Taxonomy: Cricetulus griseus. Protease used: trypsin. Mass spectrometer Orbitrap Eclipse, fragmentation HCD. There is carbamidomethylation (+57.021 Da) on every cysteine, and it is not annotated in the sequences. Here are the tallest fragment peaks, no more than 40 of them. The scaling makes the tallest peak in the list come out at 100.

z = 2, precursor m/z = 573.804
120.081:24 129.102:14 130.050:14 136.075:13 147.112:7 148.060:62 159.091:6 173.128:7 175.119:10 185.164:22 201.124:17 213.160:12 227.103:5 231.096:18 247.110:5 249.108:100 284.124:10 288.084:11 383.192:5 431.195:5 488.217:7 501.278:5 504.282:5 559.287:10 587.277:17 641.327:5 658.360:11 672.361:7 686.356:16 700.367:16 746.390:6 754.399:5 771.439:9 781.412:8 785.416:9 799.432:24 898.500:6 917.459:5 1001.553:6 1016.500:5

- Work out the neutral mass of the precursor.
  1145.593 Da = 2 × (m/z − 1.00728).

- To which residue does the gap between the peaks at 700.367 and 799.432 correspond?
  With a residue mass of 99.068, valine (V) matches the gap of 99.065.

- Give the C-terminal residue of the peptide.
  Glutamate, i.e. E.

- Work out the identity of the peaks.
  148.060 [y1], 249.108 [y2], 213.160 [b2], 700.367 [b7], 799.432 [b8], 898.500 [b9], 130.050 [y1-H2O], 231.096 [y2-H2O], 185.164 [a2], 771.439 [a8], 173.128 [internal VT-CO], 201.124 [internal VT], 227.103 [internal PE], 284.124 [internal GPE], 383.192 [internal VGPE], 431.195 [internal PEGF], 120.081 [imm(F)]

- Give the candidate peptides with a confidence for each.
  LVGPEGFVVTE
Confidence: 0.99